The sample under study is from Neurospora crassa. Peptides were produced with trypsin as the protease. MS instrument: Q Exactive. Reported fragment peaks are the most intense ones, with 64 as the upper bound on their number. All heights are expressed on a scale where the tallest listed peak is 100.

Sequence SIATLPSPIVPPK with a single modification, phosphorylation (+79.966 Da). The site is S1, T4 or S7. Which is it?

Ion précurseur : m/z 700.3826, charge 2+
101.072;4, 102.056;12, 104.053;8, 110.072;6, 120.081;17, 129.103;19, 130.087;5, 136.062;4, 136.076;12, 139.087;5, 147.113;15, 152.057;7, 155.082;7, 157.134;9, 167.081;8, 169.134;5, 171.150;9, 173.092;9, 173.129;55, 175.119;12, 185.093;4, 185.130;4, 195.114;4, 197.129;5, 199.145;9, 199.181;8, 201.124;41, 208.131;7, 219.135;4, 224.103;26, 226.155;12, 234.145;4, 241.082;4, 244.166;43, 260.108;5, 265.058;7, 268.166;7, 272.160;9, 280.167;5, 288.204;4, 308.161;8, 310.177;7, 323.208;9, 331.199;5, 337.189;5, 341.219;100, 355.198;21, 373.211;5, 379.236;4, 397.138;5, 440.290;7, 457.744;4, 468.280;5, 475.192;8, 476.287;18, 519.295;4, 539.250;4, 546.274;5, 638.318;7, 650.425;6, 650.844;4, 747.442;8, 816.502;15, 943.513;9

The ion evidence from b4 at 373.211 and y8^2 at 457.744 matches a modified S7 and not a modification on T4. b2 at 201.124, b3 at 272.160 and b4 at 373.211 can be matched with the modification on S7, but not with it on S1. The modification sits at S7, so the peptide is SIATLPS(+79.97)PIVPPK.

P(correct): 95%
Next best: SIAT(+79.97)LPSPIVPPK (5%)
Peak assignments (top candidate):
341.219 y3
173.129 a2
244.166 y2
201.124 b2
355.198 b4-H2O
129.103 y1-H2O
816.502 y8-H3PO4
147.113 y1
226.155 y2-H2O
157.134 internal IA-CO
323.208 y3-H2O
272.160 b3
173.092 internal AT
440.290 y4
155.082 internal AT-H2O
265.058 internal PS(+79.97)
650.425 y6
373.211 b4
130.087 y1-NH3
468.280 b5-H2O
197.129 internal VP
169.134 internal VP-CO
185.130 internal IA
195.114 internal PP
457.744 y8^2